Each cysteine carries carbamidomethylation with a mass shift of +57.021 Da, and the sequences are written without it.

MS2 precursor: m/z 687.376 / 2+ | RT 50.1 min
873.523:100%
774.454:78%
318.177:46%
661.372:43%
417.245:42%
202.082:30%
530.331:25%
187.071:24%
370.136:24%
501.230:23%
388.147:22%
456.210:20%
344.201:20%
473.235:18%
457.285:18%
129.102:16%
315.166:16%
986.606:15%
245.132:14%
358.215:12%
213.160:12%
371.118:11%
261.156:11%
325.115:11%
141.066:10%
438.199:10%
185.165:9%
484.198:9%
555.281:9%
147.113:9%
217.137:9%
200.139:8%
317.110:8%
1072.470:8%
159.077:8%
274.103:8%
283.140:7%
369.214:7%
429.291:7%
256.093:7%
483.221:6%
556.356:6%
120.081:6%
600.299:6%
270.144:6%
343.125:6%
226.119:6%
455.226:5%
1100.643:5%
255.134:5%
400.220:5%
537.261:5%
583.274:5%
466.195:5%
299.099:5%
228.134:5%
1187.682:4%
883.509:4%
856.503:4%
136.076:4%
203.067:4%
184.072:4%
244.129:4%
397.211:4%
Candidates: {"ADSNIVIMLVGNK": "firm, 99%"}
Chemical formula: C59H104N16O19S | Intensity explained: 82% | Cleavages seen: 11 of 12 | Measured neutral mass: 1372.737 Da | Stretches of unproven order: A1-D2
Fragment annotation: {"y1 +K": 147.113, "y2 +N": 261.156, "y3 +G": 318.177, "y4 +V": 417.245, "y5 +L": 530.331, "y6 +M": 661.372, "y7 +I": 774.454, "y8 +V": 873.523, "y9 +I": 986.606, "y10 +N": 1100.643, "y11 +S": 1187.682, "b2 +AD": 187.071, "b3 +S": 274.103, "b4 +N": 388.147, "b5 +I": 501.230, "b6 +V": 600.299, "y1-H2O": 129.102, "y2-NH3": 244.129, "y4-NH3": 400.220, "y8-NH3": 856.503, "b3-H2O": 256.093, "b4-H2O": 370.136, "b4-NH3": 371.118, "b5-H2O": 483.221, "b6-NH3": 583.274, "a2": 159.077, "a5": 473.235, "internal SN-H2O": 184.072, "internal IV-CO": 185.165, "internal NI-CO": 200.139, "internal SN": 202.082, "internal DS": 203.067, "internal IV": 213.160, "internal IM-CO": 217.137, "internal NI": 228.134, "internal IM": 245.132, "internal DSN-H2O": 299.099, "internal SNI": 315.166, "internal DSN": 317.110, "internal VIM": 344.201, "internal IML": 358.215, "internal IVIM": 457.285}

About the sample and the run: organism=Homo sapiens. Frag. method: HCD.